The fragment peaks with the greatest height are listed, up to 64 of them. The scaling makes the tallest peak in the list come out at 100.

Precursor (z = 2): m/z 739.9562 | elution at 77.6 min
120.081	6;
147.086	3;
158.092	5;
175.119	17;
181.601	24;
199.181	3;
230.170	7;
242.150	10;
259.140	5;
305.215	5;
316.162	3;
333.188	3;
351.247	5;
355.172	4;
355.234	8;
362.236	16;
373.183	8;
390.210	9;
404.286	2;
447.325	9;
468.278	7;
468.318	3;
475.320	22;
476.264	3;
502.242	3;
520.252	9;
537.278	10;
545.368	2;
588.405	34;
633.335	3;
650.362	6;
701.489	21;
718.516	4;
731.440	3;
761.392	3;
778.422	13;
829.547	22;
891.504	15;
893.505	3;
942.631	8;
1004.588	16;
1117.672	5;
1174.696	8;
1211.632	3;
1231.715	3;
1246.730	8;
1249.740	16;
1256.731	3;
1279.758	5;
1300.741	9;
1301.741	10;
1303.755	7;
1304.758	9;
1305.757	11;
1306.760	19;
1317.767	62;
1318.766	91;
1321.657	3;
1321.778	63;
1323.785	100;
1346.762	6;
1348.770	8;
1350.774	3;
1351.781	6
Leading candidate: (+304.21)-GILLQLFGGTR
ID confidence: confident
Other candidates: -
PTMs: a TMTpro tag on the N-terminus
Elemental formula: C62[13C]7H116N16[15N]2O17
Backbone bonds with an ion: 9 of 10
From protein: DNA replication licensing factor MCM4 (Mcm4, P49717)
Organism: Mus musculus
Residues whose order the peaks leave open: G9-T10
Peak annotations: b3 588.405, b5 829.547, b2 475.320, b4 701.489, y1 175.119, b1 362.236, y9 1004.588, y8 891.504, y7 778.422, y5 537.278, y4 390.210, a2 447.325, y5-NH3 520.252, y4-NH3 373.183, b6 942.631, internal LLQ 355.234, imm. F 120.081, y6 650.362, y2-NH3 259.140, y1-NH3 158.092, y10 1117.672, whole tag 305.215, internal ILLQ 468.318, p-NH3^2 731.440, y7-NH3 761.392, y6-NH3 633.335, y3 333.188, y3-NH3 316.162

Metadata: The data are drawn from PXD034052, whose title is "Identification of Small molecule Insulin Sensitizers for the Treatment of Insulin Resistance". Material from Mus musculus was analysed. Reduction, alkylation, SP3 cleanup, trypsin/Lys-C digestion, TMTpro-16plex labelling, pooling, basic pH reverse-phase fractionation (24 fractions, 12 analysed), stage-tip desalting, LC-MS/MS on Orbitrap Eclipse. The sample: multiplex: pooled TMTpro-16plex channels of mixed experimental conditions. Peptides were produced with trypsin as the protease. The instrument was Orbitrap Eclipse, and the fragmentation method was HCD.